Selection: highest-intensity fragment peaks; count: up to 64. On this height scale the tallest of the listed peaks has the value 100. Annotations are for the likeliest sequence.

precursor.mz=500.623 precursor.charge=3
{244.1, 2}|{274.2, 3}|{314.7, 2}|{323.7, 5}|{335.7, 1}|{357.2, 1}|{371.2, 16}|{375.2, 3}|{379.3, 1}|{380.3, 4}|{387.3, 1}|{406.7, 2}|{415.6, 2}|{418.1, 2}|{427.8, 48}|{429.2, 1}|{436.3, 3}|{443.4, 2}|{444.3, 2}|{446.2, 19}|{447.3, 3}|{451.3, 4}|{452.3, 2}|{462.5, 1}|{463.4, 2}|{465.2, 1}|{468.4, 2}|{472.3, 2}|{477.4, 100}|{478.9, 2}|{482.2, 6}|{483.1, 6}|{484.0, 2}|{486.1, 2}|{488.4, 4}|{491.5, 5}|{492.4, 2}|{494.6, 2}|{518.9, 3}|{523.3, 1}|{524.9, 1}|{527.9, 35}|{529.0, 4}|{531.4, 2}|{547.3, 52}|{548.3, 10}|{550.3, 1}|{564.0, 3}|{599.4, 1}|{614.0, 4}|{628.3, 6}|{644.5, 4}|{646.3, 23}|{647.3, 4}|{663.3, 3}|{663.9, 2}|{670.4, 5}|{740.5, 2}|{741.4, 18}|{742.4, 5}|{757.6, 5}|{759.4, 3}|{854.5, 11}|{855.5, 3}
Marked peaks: 446.2 y4; 547.3 y5 +T; 646.3 y6 +V; 323.7 y6++; 759.4 y7 +L; 380.3 y7++; 670.4 b3 +(tmtpro)-AFF; 741.4 b4 +A; 854.5 b5 +L; 427.8 b5++; 477.4 b6++ +V; 527.9 b7++ +T; 614.0 b9++ +N(deam)G; 628.3 y6-H2O; 371.2 y7-H2O++ or b4++; 447.3 y4 iso1; 548.3 y5 iso1; 647.3 y6 iso1; 855.5 b5 iso1
Sequence: (tmtpro)-AFFALVTN(deam)GVR [90%]
Modified residues: a TMTpro tag on the N-terminus and deamidation on N8; Formula: C64[13C]7H111N15[15N]2O18; Monoisotopic mass: 1498.8469 Da; Matched intensity: 77%; Bond coverage: 6 of 10; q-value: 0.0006; Protein: 5'-AMP-activated protein kinase subunit gamma-1 (PRKAG1, P54619); Observed mass: 1498.847 Da

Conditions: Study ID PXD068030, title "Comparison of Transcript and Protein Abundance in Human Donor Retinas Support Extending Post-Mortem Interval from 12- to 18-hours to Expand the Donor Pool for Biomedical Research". Material from Homo sapiens was analysed. Experimental condition: material: retina (macular punch inferior to fovea); mixed in multiplex: post-mortem interval 12 h and 18 h, 7 donors; fraction: high pH fraction 32% acetonitrile. Protein digestion was performed with trypsin. The measurements used Orbitrap Eclipse as the mass spectrometer and CID for fragmentation. Fragments were measured at unit resolution, so match them within 0.5 m/z.